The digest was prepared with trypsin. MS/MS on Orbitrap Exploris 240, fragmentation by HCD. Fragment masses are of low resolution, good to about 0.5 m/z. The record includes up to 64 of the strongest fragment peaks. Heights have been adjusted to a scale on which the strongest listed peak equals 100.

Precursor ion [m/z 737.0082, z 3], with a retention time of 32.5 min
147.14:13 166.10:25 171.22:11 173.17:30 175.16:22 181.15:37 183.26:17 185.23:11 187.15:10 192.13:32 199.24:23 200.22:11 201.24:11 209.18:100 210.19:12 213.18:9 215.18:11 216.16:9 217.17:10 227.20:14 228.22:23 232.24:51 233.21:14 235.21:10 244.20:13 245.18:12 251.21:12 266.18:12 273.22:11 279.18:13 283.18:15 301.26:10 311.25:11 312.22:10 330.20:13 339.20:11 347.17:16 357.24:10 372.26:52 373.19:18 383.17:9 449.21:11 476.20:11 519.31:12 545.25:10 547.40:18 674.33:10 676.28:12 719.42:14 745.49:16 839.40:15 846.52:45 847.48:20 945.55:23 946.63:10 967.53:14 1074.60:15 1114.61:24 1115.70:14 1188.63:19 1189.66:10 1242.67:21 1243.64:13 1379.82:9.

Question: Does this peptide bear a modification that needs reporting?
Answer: No, there is none to report.

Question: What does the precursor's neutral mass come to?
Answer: With 1.00728 as the proton mass, (m/z − 1.00728) × 3 = 2208.003 Da.

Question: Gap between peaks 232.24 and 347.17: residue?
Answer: gap=114.93; residue=aspartate (D); residue mass=115.03

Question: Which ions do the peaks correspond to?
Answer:
ion	m/z
y1	175.16
y2	232.24
y3	347.17
y4	476.20
y5	547.40
y6	676.28
y7	839.40
y9	1114.61
y11	1379.82
b2	209.18
b3	372.26
b4	519.31
y2-NH3	215.18
y3-NH3	330.20
a2	181.15
y8 or b8	967.53
y10 or b10	1242.67
b3 isotope	373.19
y9 isotope	1115.70

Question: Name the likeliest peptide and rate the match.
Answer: AHYFPTLHQFQYEAEDGR
Match confidence: 0.99